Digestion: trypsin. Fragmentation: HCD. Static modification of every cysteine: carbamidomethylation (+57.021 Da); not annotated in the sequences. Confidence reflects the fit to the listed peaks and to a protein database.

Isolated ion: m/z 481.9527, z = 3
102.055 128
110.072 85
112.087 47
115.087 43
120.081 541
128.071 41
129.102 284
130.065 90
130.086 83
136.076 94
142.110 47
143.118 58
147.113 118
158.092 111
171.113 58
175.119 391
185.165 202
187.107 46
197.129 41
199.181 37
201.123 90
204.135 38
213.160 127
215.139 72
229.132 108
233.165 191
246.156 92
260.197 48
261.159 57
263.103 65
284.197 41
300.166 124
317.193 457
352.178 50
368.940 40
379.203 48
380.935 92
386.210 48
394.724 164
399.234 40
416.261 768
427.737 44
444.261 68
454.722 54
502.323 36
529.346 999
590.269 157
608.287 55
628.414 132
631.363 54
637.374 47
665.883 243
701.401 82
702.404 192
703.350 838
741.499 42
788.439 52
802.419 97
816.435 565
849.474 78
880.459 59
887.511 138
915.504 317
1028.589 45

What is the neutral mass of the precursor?
A neutral mass of 1442.836 Da follows from (m/z − 1.00728) × 3.

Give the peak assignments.
175.119 is y1+ | 246.156 is y2+ | 317.193 is y3+ | 416.261 is y4+ | 529.346 is y5+ | 628.414 is y6+ | 741.499 is y7+ | 637.374 is y11++ | 665.883 is y12++ | 444.261 is y12+++ | 171.113 is b2+ | 703.350 is b6+ | 352.178 is b6++ | 816.435 is b7+ | 915.504 is b8+ | 1028.589 is b9+ | 158.092 is y1-NH3+ | 229.132 is y2-NH3+ | 300.166 is y3-NH3+ | 399.234 is y4-NH3+ | 143.118 is a2+ | 788.439 is a7+ | 887.511 is a8+ | 185.165 is int. LV-CO | 213.160 is int. LV | 263.103 is int. FD | 284.197 is int. LVA | 112.087 is immonium R-NH3 | 120.081 is immonium F

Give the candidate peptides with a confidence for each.
IGNRFDLVLVAAR (very high)